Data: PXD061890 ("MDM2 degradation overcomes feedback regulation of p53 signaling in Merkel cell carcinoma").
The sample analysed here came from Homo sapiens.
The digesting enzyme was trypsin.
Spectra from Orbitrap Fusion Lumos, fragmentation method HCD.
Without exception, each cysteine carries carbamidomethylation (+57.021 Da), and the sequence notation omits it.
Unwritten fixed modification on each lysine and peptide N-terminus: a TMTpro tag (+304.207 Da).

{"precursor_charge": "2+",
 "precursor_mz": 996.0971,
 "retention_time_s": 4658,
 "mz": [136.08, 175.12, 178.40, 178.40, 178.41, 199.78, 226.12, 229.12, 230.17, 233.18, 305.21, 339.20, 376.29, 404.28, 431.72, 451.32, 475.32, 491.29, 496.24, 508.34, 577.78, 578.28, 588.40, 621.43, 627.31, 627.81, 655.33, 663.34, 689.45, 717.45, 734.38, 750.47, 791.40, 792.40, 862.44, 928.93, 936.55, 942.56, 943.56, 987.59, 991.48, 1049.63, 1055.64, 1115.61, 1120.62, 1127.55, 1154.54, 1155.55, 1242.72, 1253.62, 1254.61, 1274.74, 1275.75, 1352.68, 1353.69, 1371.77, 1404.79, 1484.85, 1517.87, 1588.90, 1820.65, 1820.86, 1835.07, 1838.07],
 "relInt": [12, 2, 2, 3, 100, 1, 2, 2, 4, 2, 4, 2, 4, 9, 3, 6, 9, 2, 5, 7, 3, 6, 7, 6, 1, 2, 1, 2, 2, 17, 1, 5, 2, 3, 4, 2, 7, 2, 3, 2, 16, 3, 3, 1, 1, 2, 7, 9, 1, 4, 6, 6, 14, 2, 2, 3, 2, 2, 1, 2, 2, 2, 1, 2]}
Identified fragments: 451.32 (y(1) +K), 508.34 (y(2) +G), 621.43 (y(3) +L), 750.47 (y(4) +E), 936.55 (y(5) +W), 1049.63 (y(6) +L), 1274.74 (y(8) +PQ), 404.28 (b(1) +V), 475.32 (b(2) +A), 588.40 (b(3) +L), 717.45 (b(4) +E), 942.56 (b(6) +PQ), 1055.64 (b(7) +L), 376.29 (a(1)), 689.45 (a(4)), 339.20 (int PQL), 305.21 (intact tag)
Best candidate: VALEPQLWELGK 0.99
Modified residues: only the fixed ones; Chemical formula: C81[13C]14H153N17[15N]4O24; Calculated monoisotopic mass: 1990.1748 Da; Precursor error: +2.4 ppm; Cleavages seen: 10 of 11; Protein match: Lysophospholipid acyltransferase LPCAT4 (LPCAT4, Q643R3); Residues: 320-331; Taxon: Homo sapiens